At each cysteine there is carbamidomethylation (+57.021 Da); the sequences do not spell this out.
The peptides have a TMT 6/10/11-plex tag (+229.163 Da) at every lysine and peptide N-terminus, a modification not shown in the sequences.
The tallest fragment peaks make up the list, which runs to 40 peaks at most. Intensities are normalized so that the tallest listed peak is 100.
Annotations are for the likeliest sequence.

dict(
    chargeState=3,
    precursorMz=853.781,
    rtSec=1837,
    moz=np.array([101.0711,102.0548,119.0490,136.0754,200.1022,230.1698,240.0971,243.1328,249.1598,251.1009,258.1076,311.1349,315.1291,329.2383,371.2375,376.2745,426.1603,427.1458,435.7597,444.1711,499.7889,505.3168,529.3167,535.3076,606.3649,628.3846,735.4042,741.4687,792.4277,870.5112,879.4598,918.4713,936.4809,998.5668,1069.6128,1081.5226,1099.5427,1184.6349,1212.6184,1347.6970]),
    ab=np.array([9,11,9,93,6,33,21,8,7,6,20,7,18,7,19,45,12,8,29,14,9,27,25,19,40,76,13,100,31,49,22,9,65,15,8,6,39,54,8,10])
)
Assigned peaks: b(5) (741.4687), Imm-Y (136.0754), b(4) (628.3846), y(7) (936.4809), b(9) (1184.6349), b(6) (870.5112), y(1) (376.2745), y(3) (606.3649), y(8) (1099.5427), intact tag (230.1698), y(5) (792.4277), y(2) (505.3168), b(3) (529.3167), y(6) (879.4598), int. EQ-H2O (240.0971), int. EQ (258.1076), int. QAD (315.1291), b(7) (998.5668), int. EQAD (444.1711), y(4) (735.4042), Imm-E (102.0548), b(10) (1347.6970), Imm-Q (101.0711), y(7)-H2O (918.4713), b(8) (1069.6128), int. IE (243.1328), y(9) (1212.6184), b(1) (329.2383), int. QA (200.1022)
Putative peptide: VAEVIEQADYLYGSGETEK (prob. 99%)
Mods: only the fixed ones | Chemical formula: C108[13C]8H181N23[15N]2O39 | Monoisotopic mass: 2558.3158 Da | Matched intensity: 87% | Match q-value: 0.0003 | Protein match: Regulator of microtubule dynamics protein 1 (RMDN1, A0A8V0YK88) | Measured neutral mass: 2558.321 Da | Stretches of unproven order: A2-E3

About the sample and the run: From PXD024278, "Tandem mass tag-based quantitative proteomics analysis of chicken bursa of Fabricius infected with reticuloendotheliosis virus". Sample origin: Gallus gallus. Experimental condition: strain: specific-pathogen-free chicken; material: bursa of Fabricius; fraction: 5. For digestion, trypsin was used. MS2 spectra: HCD, acquired on Q Exactive Plus.